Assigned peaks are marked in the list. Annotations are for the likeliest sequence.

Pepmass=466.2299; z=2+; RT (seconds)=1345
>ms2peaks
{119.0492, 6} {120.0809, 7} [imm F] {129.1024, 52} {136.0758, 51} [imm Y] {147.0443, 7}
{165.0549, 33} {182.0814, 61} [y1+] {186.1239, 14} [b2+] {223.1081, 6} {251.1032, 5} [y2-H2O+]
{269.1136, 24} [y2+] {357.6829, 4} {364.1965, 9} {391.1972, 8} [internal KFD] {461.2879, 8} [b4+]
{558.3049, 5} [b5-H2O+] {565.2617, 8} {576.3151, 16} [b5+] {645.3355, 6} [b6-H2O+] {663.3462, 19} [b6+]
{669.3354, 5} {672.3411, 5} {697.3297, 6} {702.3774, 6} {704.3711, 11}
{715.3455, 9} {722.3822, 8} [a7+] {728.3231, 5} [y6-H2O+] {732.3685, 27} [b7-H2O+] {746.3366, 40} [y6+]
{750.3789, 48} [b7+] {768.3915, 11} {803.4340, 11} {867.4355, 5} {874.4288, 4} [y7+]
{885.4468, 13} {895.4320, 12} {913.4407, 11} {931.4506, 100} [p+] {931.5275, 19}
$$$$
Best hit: GKKFDSSY (prob. 95%)
Mods: none
Monoisotopic mass: 930.4447 Da
Precursor mass error: +0.6 ppm
Intensity explained: 64%
Protein: Peptidyl-prolyl cis-trans isomerase FKBP10 (FKBP10, Q96AY3)
Residues: 76-83
Observed mass: 930.445 Da
Order not shown by the fragments: K3-F4

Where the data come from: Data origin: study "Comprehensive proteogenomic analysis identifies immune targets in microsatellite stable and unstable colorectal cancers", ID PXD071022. Sample species: Homo sapiens. Conditions of this sample: material: primary tumor tissue (colon); clinical group: colorectal adenocarcinoma; extract: HLA class I peptides (W6/32 immunoprecipitation). No enzymatic digestion preceded the measurement of these peptides. These spectra were measured on Orbitrap Ascend.